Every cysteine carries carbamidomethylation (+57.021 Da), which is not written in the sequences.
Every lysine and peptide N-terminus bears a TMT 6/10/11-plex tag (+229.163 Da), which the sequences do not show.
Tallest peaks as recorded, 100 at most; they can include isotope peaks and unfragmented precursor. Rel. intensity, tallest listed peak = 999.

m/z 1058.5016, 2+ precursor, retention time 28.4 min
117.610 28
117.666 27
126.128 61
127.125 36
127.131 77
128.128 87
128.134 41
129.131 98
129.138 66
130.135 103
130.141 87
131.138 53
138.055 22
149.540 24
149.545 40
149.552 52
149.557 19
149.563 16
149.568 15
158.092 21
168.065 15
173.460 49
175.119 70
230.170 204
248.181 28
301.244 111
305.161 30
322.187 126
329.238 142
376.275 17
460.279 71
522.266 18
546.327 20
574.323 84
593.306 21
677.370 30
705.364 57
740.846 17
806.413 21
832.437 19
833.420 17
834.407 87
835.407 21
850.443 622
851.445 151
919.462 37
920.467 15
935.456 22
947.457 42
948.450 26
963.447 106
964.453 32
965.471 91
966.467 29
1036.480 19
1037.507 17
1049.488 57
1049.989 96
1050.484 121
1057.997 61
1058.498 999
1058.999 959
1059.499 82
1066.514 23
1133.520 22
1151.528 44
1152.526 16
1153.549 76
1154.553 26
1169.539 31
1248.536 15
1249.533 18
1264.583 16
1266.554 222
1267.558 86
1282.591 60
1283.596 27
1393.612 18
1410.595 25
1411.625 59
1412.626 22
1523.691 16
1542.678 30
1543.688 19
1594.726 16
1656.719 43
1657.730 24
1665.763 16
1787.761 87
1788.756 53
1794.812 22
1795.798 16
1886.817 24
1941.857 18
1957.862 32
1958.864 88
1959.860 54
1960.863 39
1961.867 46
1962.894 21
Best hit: VMNMEESTN(+0.98)GSLAAEFR
Assignment confidence: confident
Formula: C85[13C]4H143N22[15N]O32S2
Theoretical neutral mass: 2114.9815 Da
Matched intensity: 87%
Cleavages seen: 15 of 16
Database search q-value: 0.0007
Stretches of unproven order: G10-S11
Ions assigned: 1058.498: precursor(2+), 1058.999: precursor(2+)+i, 850.443: y8, 1266.554: b9, 230.170: cleaved tag, 851.445: y8+i, 329.238: b1, 322.187: y2, 1050.484: precursor-NH3(2+)+i, 301.244: a1, 963.447: b6, 130.135: tag reporter, 129.131: tag reporter, 1049.989: precursor-NH3(2+), 965.471: y9, 1787.761: y16, 834.407: b5, 128.128: tag reporter, 130.141: tag reporter, 1267.558: b9+i, 574.323: b3, 1059.499: precursor(2+)+2i, 127.131: tag reporter, 1153.549: y11, 460.279: b2, 175.119: y1, 129.138: tag reporter, 126.128: tag reporter, 1282.591: y12, 1411.625: y13, 705.364: b4, 1049.488: precursor-H2O(2+), 131.138: tag reporter, 1788.756: y16+i, 1151.528: b8, 1656.719: y15, 947.457: y9-H2O, 128.134: tag reporter, 127.125: tag reporter, 964.453: b6+i, 305.161: y2-NH3, 1542.678: y14, 677.370: a4, 966.467: y9+i, 1283.596: y12+i, 1154.553: y11+i, 1410.595: b11, 1657.730: y15+i, 1066.514: y10, 1794.812: b15, 1133.520: b8-H2O, 935.456: a6, 1412.626: y13+i, 806.413: a5, 593.306: y5, 158.092: y1-NH3, 835.407: b5+i, 546.327: a3, 1543.688: y14+i, 832.437: y8-H2O, 522.266: y4, 1249.533: b9-NH3, 1393.612: y13-H2O, 833.420: y8-NH3, 1665.763: b14, 1264.583: y12-H2O, 1594.726: b13, 1523.691: b12, 1152.526: b8+i, 1248.536: b9-H2O

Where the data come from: The sample was sourced from Homo sapiens. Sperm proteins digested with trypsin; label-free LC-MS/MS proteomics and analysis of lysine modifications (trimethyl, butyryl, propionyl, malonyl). Experimental condition: material: sperm from semen; clinical group: normal. Protease used: trypsin. The instrument in this experiment was Orbitrap Fusion; ions were fragmented by HCD.